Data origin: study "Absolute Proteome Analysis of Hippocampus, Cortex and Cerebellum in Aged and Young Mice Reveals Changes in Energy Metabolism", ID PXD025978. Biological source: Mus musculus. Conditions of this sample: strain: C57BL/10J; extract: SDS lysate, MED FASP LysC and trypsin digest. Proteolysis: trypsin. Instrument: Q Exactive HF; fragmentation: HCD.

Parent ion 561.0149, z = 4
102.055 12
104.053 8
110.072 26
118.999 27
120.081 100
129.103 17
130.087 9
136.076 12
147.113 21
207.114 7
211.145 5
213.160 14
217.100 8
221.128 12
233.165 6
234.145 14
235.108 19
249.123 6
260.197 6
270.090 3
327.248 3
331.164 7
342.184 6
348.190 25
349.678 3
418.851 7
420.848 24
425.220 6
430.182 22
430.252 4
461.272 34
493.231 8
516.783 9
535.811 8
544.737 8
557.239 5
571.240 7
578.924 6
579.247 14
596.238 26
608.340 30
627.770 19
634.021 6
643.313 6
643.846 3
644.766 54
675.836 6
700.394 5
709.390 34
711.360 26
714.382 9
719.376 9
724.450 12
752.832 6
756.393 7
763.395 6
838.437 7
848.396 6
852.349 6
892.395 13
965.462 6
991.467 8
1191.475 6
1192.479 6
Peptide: FSEHFSIHCCPPFTFLNSK
How sure: 0.99
Modified residues: none; Chemical formula: C104H145N25O27S2; Bonds covered: 12 of 18; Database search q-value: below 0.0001; Species: Mus musculus; Order taken from the database: F1-S2, E3-I7, P12-F13
Annotated peaks: 120.081 [F immonium] | 644.766 [b11++] | 709.390 [y6] | 461.272 [y4] | 608.340 [y5] | 110.072 [H immonium] | 596.238 [b10++] | 348.190 [y3] | 430.182 [b11+++] | 147.113 [y1] | 235.108 [b2] | 129.103 [y1-H2O] | 234.145 [y2] | 221.128 [int(FT-CO)] | 102.055 [E immonium] | 516.783 [y9-H2O++] | 130.087 [y1-NH3] | 217.100 [b2-H2O] | 493.231 [b8++] | 544.737 [b9++] | 207.114 [a2] | 331.164 [y3-NH3] | 1192.479 [b10 M+1] | 249.123 [int(FT)] | 848.396 [b7] | 1191.475 [b10] | 342.184 [int(PPF)]